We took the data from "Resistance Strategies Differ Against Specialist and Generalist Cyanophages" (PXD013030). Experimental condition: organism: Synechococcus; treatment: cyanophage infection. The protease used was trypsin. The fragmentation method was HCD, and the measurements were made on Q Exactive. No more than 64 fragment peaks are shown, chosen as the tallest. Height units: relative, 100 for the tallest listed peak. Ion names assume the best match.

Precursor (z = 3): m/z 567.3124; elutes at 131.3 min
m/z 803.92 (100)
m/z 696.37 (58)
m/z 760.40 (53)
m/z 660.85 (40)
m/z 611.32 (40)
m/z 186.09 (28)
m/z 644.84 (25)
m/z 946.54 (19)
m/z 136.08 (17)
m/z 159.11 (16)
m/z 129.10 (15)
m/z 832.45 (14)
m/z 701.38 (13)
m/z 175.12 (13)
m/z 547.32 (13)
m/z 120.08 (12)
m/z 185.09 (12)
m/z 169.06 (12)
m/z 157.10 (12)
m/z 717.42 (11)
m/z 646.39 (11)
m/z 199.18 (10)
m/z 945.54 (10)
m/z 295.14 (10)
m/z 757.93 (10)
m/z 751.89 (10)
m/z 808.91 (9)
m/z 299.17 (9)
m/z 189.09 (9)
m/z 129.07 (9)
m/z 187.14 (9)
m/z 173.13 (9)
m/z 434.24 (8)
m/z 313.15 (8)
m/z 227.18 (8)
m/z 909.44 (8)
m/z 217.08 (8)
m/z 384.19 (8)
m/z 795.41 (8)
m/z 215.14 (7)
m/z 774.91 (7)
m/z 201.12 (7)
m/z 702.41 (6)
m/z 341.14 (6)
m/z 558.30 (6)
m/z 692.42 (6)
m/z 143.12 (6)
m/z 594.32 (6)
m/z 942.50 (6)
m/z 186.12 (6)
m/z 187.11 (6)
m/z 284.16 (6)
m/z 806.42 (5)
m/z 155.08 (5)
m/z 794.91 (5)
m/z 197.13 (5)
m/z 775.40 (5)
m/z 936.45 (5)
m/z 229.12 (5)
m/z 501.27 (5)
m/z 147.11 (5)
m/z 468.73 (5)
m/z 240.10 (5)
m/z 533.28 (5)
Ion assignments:
| m/z | ion |
|---|---|
| 129.10 | y1-H2O |
| 147.11 | y1 |
| 169.06 | b2-NH3 |
| 186.09 | b2 |
| 201.12 | y2-NH3 |
| 299.17 | b3 |
| 594.32 | y11 2+ |
| 644.84 | y12 2+ |
| 701.38 | y13 2+ |
| 702.41 | y6 |
| 757.93 | y14 2+ |
First choice: GQLITEDAGLKLENAK (0.90)
Modified residues: none
Calculated mass: 1698.9152 Da
Error: +0.1 ppm
Share of listed intensity explained: 16%
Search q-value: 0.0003
Cleavage: one end was not made by the enzyme
Stretches of unproven order: G1-Q2, E6-L10, K11-A15